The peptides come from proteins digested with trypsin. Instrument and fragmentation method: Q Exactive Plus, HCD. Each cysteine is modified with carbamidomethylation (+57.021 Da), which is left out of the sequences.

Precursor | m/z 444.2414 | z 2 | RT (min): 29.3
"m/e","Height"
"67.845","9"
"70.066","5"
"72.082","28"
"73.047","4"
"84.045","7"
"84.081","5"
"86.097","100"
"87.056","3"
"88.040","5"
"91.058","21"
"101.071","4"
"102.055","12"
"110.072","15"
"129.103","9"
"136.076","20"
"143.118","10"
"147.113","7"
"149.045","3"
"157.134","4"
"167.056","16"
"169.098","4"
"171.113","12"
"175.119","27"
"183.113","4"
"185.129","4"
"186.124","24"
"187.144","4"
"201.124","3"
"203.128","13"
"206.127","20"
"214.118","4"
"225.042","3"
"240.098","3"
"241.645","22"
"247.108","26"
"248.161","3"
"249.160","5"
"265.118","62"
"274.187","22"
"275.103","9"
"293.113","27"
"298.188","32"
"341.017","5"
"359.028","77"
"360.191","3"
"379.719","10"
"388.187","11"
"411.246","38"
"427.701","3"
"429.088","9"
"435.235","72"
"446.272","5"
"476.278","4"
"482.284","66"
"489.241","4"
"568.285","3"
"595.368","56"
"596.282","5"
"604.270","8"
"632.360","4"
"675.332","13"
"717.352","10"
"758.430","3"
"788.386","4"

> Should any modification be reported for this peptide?
No modifications to list.

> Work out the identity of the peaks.
- 175.119: y1
- 274.187: y2
- 411.246: y3
- 482.284: y4
- 241.645: y4(2+)
- 595.368: y5
- 298.188: y5(2+)
- 758.430: y6
- 379.719: y6(2+)
- 293.113: b2
- 275.103: b2-H2O
- 388.187: b3-H2O
- 596.282: b5-H2O
- 102.055: a1
- 265.118: a2
- 435.235: precursor-H2O(2+)
- 157.134: int. LA-CO
- 185.129: int. LA
- 72.082: imm V
- 84.045: imm E-H2O
- 86.097: imm L/I
- 110.072: imm H
- 136.076: imm Y

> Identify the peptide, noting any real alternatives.
* EYLAHVR (confidence 0.99)

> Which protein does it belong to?
ATP synthase subunit alpha, mitochondrial (WBGene00281648, A0A2A6BWC8, Pristionchus pacificus), residues 1211 to 1217 (other genes whose proteins hold it: 1).

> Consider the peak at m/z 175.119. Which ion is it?
m/z 175.119 is labelled y1, which refers to the last residue (R), charge 1+.